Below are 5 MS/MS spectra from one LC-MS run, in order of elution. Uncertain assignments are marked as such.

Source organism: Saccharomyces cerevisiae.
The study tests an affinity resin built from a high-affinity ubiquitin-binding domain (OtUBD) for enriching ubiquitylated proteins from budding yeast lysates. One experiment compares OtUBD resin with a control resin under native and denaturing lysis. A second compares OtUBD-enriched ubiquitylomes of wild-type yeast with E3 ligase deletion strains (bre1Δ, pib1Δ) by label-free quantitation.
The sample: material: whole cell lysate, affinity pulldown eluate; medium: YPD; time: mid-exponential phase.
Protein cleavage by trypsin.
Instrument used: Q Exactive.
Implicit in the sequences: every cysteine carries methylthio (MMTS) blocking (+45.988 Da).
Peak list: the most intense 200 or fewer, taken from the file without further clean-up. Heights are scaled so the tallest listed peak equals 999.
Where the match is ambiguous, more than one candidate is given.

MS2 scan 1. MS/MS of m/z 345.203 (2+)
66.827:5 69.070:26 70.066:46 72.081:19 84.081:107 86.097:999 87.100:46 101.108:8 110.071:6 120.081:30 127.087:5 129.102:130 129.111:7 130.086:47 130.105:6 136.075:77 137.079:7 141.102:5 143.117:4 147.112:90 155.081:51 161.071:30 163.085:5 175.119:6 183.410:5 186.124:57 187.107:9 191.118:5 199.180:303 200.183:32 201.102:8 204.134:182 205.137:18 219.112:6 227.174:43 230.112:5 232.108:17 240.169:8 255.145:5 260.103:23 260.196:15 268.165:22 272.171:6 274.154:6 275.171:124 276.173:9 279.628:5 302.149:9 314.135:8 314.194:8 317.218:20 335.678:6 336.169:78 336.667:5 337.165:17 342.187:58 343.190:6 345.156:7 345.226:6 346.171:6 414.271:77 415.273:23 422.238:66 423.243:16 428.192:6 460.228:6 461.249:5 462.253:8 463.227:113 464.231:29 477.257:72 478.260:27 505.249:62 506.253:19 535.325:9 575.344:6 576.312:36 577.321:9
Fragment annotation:
- 147.112: y1 +K
- 275.171: y3 +GA
- 422.238: y4 +F
- 535.325: y5 +I
- 155.081: b2 +GP
- 268.165: b3 +I
- 129.102: y1-H2O
- 130.086: y1-NH3
- 127.087: a2
- 240.169: a3
- 70.066: P immonium
- 84.081: K-NH3 immonium
- 86.097: L/I immonium
- 101.108: K immonium
- 120.081: F immonium
- 87.100: L/I immonium M+1
- 130.105: y1-H2O M+1
- 276.173: y3 M+1
- 423.243: y4 M+1
Sequence: GPIFGAK - tentative, 45%; alternatively anything else - tentative, 55%
Likely also present: RGQYIPGLK (3+), giving y2 260.196, y3 317.218, b3 342.187, y4 414.271, b4 505.249

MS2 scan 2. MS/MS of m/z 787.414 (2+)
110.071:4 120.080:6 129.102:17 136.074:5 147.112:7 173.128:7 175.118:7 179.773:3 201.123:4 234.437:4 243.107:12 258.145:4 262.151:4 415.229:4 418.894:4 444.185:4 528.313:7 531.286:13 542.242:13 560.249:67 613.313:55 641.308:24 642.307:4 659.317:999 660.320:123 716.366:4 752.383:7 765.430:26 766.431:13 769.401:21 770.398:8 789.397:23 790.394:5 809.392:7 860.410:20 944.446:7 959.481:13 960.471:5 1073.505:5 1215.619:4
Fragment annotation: none made
Sequence: no reliable match

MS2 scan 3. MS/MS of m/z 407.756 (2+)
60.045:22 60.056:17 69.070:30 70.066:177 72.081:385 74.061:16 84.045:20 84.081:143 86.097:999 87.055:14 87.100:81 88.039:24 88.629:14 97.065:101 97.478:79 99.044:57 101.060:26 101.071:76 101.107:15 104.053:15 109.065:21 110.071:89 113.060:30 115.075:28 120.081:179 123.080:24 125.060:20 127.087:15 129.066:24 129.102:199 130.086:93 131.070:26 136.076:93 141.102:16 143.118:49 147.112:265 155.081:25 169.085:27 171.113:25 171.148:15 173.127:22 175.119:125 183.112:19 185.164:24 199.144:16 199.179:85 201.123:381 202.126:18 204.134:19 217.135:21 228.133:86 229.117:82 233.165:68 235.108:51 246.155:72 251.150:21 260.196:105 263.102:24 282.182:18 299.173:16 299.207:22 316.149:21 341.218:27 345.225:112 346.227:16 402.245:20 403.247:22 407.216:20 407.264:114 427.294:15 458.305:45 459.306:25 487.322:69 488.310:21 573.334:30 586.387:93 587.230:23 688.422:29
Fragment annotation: none made
Sequence: none found

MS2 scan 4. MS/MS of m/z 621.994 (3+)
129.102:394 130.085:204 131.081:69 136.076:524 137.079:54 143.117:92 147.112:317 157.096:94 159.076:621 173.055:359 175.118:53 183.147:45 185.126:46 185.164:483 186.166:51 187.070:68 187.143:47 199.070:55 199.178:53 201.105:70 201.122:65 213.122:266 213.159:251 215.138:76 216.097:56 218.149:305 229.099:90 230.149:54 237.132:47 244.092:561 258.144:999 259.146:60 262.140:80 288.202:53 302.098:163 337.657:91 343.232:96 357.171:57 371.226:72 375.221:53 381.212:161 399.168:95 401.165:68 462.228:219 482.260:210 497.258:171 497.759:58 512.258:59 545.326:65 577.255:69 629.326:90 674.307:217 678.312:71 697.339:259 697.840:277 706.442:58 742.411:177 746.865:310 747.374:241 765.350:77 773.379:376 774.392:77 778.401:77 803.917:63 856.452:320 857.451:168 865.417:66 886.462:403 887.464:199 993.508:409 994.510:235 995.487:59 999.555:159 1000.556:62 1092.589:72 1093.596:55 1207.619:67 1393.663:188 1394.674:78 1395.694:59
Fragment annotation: none made
Sequence: unknown

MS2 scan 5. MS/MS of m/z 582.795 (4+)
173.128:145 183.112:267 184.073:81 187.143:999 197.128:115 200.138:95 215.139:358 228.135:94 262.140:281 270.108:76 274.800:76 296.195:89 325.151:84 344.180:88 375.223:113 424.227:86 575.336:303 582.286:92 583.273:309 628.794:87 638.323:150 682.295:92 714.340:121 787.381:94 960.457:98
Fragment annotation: none made
Sequence: no reliable match